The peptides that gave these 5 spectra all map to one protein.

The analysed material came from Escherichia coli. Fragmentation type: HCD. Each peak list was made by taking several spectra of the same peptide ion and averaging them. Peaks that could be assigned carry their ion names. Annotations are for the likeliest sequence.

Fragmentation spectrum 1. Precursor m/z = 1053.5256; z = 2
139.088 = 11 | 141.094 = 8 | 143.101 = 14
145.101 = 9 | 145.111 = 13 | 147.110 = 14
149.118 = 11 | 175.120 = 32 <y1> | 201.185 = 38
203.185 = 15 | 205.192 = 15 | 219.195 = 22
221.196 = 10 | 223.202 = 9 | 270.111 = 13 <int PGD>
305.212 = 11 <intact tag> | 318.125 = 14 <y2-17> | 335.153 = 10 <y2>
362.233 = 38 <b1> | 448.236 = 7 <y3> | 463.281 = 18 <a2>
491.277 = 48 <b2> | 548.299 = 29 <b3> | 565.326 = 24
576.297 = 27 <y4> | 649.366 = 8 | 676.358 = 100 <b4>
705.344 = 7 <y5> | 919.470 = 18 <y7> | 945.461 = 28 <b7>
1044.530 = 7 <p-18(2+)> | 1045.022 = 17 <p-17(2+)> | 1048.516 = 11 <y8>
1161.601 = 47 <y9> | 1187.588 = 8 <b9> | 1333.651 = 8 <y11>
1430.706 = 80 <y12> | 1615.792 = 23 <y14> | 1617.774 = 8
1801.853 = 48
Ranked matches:
1. [iTRAQ8plex]-GEGQPGDIETLEQLC[Carbamidomethyl]R (prob. 0.99)

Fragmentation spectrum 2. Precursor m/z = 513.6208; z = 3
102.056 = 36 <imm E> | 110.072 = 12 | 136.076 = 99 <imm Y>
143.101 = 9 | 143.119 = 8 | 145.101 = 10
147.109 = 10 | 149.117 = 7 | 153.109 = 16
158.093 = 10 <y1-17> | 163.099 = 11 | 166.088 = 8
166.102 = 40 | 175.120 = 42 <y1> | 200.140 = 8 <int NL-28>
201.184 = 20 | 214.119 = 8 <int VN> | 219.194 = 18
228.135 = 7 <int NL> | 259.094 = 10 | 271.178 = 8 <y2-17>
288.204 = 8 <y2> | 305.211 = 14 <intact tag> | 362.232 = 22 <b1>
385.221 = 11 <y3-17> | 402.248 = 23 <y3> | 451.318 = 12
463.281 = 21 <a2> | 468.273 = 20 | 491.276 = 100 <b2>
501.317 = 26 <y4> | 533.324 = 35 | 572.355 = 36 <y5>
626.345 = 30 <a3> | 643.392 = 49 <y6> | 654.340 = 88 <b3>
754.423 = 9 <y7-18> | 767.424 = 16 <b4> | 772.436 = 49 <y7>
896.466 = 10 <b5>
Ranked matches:
1. [iTRAQ8plex]-GEYIEAAVNLR (prob. 0.99)

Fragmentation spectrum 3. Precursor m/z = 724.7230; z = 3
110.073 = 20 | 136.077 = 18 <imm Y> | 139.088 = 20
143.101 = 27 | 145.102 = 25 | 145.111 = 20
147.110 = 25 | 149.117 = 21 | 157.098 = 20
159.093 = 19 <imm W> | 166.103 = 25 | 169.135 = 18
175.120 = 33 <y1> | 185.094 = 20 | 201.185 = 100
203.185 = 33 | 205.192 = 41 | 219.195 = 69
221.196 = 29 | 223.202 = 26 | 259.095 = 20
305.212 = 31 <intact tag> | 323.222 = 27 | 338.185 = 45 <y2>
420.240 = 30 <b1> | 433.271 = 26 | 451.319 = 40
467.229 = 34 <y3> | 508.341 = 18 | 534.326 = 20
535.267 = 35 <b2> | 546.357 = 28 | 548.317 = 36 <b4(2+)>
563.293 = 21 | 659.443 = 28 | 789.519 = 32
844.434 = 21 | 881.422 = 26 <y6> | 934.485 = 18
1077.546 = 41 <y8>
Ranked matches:
1. [iTRAQ8plex]-DDK[iTRAQ8plex]QPVWLDEYR (prob. 0.99)

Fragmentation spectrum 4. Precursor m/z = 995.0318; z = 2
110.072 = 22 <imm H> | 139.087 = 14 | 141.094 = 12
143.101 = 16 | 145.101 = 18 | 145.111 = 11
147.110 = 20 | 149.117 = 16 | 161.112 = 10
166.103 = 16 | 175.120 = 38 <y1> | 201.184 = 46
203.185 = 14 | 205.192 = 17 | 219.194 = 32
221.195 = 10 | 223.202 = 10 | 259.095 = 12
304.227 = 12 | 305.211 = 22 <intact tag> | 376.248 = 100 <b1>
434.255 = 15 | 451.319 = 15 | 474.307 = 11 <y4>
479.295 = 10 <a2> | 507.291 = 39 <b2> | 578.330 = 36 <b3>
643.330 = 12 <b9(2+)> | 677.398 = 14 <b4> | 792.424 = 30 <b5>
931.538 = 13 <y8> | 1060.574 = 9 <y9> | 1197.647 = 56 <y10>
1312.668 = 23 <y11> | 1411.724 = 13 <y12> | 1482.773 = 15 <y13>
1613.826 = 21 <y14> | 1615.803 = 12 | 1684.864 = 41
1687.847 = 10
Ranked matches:
1. [iTRAQ8plex]-AMAVDHEINMVSLVR (prob. 0.99)

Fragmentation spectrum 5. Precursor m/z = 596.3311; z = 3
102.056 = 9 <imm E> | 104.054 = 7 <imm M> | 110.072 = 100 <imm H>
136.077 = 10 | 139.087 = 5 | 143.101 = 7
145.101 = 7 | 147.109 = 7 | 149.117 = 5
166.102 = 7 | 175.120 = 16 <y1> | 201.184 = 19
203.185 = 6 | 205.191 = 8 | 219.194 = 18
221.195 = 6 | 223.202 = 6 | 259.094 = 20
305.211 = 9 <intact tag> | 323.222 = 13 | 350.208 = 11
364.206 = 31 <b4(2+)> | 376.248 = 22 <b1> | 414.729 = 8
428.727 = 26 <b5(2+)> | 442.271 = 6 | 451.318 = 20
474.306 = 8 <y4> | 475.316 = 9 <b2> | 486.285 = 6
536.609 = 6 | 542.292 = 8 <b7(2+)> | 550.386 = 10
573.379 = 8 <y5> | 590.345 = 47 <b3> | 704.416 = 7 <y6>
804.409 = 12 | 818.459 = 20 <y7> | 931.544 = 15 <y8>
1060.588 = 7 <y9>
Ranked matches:
1. [iTRAQ8plex]-AVDHEINMVSLVR (prob. 0.99)

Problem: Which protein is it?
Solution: NADH-quinone oxidoreductase subunit F (nuoF, P31979).

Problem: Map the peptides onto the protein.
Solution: DDKQPVWLDEYR (19-30), GEYIEAAVNLR (134-144), AMAVDHEINMVSLVR (326-340), AVDHEINMVSLVR (328-340), GEGQPGDIETLEQLCR (374-389).

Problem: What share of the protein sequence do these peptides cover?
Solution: Coverage = 54/445 residues = 12%.